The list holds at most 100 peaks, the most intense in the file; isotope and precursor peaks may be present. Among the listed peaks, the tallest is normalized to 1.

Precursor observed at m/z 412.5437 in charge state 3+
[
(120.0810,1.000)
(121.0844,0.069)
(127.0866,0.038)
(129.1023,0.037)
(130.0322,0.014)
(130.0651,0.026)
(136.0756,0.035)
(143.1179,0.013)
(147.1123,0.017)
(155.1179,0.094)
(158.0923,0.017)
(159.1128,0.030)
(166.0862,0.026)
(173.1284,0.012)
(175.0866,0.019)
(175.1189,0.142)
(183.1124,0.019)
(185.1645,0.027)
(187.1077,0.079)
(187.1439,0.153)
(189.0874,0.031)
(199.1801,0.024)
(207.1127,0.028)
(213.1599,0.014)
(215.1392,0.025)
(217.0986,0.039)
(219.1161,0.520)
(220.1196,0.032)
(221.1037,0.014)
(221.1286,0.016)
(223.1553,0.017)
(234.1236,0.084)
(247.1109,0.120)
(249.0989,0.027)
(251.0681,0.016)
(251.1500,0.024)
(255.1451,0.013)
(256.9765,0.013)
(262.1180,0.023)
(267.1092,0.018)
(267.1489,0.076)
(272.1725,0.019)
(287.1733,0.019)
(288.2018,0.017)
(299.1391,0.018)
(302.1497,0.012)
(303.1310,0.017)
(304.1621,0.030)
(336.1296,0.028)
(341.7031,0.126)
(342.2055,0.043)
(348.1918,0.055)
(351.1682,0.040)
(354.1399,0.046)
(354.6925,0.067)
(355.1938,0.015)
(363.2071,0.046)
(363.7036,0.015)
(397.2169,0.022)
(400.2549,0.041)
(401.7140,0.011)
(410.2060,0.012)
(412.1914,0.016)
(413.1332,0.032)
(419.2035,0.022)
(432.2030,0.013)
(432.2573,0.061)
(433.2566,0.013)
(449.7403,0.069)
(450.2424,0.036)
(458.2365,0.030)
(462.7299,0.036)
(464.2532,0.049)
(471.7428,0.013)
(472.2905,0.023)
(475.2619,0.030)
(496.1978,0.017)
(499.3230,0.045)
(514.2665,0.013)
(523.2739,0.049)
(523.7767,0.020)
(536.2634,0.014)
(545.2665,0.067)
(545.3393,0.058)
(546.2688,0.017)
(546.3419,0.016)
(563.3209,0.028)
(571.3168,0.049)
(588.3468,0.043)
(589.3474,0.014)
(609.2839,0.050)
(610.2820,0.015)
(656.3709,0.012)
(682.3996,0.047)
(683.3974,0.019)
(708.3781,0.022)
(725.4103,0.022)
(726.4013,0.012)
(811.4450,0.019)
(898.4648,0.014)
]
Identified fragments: no ion series assigned
Top candidate: not identified
Observed mass: 1234.609 Da

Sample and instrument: Protein cleavage by trypsin.